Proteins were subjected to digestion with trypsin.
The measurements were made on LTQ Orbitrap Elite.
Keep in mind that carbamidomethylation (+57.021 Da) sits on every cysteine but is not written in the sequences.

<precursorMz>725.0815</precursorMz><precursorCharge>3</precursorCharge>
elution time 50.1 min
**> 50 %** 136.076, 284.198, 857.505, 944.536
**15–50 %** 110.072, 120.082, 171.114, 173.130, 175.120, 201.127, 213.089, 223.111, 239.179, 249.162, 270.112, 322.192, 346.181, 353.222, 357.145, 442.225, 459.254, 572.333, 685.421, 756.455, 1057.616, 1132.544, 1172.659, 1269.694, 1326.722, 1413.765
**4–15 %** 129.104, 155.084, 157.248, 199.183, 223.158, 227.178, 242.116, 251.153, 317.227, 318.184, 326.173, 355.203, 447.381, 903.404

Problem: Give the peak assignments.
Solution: y1 +R at 175.120; y2 +F at 322.192; y3 +H at 459.254; y4 +I at 572.333; y5 +L at 685.421; y6 +A at 756.455; y7 +T at 857.505; y8 +S at 944.536; y9 +L at 1057.616; y10 +D at 1172.659; y11 +P at 1269.694; y12 +G at 1326.722; y13 +S at 1413.765; b2 +IG at 171.114; b3 +L at 284.198; y3-NH3 at 442.225; internal GP at 155.084; internal LL-CO at 199.183; internal PD at 213.089; internal IH-CO at 223.158; internal LL at 227.178; internal SGP at 242.116; internal IH at 251.153; internal GPD at 270.112; internal PDL at 326.173; internal SGPD at 357.145; H immonium at 110.072; F immonium at 120.082; Y immonium at 136.076

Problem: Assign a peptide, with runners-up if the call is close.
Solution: IGLLYSLSGPDLSTALIHFR, 99%

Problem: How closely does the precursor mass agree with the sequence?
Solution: The error is +13.0 ppm, given a calculated m/z of 725.0720.